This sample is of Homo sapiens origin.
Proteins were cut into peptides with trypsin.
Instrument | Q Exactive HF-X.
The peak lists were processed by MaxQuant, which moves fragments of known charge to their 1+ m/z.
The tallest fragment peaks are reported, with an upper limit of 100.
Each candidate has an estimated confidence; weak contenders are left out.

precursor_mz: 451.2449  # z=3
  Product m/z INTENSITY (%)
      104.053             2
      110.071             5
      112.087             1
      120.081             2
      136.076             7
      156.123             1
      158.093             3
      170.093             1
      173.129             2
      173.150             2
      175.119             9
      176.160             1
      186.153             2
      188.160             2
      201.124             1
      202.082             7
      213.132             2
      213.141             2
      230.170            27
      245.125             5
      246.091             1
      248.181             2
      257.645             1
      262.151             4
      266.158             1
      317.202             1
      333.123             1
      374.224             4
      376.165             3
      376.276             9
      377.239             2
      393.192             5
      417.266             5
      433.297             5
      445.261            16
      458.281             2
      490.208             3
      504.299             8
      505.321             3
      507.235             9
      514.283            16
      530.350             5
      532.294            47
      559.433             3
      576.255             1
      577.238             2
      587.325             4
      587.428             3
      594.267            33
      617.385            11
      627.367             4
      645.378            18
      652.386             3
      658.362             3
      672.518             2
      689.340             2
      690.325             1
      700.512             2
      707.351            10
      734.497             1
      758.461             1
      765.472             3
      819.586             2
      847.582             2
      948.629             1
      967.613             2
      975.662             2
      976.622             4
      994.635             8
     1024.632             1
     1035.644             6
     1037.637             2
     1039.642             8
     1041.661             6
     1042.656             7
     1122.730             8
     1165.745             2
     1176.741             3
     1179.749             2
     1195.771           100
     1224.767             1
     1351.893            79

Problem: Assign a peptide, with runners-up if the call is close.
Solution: (+229.16)-SGASLLSNMSR
Match confidence: very strong

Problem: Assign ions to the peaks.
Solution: 104.05 (imm M) | 112.09 (imm R-NH3) | 158.09 (y1-NH3) | 175.12 (y1) | 230.17 (intact tag) | 245.13 (y2-NH3) | 262.15 (y2) | 317.20 (b1) | 333.12 (int(SNM)) | 374.22 (b2) | 376.17 (y3-NH3) | 393.19 (y3) | 417.27 (a3) | 445.26 (b3) | 490.21 (y4-NH3) | 504.30 (a4) | 507.24 (y4) | 514.28 (b4-H2O) | 532.29 (b4) | 576.26 (y5-H2O) | 577.24 (y5-NH3) | 594.27 (y5) | 617.39 (a5) | 627.37 (b5-H2O) | 645.38 (b5) | 689.34 (y6-H2O) | 690.33 (y6-NH3) | 707.35 (y6) | 758.46 (b6)

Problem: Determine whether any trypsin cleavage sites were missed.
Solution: Missed cleavages: none.